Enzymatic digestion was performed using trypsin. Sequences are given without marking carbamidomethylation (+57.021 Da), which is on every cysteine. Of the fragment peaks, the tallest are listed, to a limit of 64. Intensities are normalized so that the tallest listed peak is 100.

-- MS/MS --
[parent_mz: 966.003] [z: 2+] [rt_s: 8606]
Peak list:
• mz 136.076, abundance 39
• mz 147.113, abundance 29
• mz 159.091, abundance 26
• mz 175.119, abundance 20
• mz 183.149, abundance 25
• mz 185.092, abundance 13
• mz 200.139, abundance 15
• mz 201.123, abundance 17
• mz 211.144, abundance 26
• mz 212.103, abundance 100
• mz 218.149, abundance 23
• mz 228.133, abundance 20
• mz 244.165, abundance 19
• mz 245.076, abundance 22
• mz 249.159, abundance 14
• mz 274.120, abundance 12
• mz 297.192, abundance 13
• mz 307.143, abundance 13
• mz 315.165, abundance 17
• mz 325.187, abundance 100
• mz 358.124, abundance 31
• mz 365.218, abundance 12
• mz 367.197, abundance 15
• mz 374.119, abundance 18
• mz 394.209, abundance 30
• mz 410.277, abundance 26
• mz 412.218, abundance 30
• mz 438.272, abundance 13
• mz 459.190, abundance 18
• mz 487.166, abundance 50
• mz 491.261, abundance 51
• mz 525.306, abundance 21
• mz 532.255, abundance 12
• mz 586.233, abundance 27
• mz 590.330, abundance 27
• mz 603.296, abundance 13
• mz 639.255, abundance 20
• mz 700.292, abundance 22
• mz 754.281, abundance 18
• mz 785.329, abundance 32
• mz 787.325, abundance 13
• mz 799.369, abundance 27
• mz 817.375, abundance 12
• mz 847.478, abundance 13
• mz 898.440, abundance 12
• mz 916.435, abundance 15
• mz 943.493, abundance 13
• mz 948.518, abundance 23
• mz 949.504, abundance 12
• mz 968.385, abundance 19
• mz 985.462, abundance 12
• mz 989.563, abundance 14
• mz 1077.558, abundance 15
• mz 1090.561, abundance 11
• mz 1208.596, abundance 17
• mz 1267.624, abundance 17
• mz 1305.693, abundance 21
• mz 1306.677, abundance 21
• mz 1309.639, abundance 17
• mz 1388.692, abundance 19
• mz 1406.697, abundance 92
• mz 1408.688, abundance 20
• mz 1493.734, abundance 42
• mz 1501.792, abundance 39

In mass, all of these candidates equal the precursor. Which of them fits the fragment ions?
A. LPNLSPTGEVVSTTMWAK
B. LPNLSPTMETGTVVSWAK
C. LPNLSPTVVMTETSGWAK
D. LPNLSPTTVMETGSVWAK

Option B.

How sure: 99%
What each peak is: 147.113 (y1); 159.091 (imm. W); 183.149 (a2); 200.139 (y2-H2O); 201.123 (y2-NH3); 211.144 (b2); 218.149 (y2); 297.192 (a3); 315.165 (int(NLS)); 325.187 (b3); 410.277 (a4); 412.218 (int(PNLS)); 438.272 (b4); 459.190 (int(PTME)); 491.261 (y4); 525.306 (b5); 590.330 (y5); 948.518 (y9); 1077.558 (y10); 1208.596 (y11); 1309.639 (y12); 1388.692 (y13-H2O); 1406.697 (y13); 1493.734 (y14)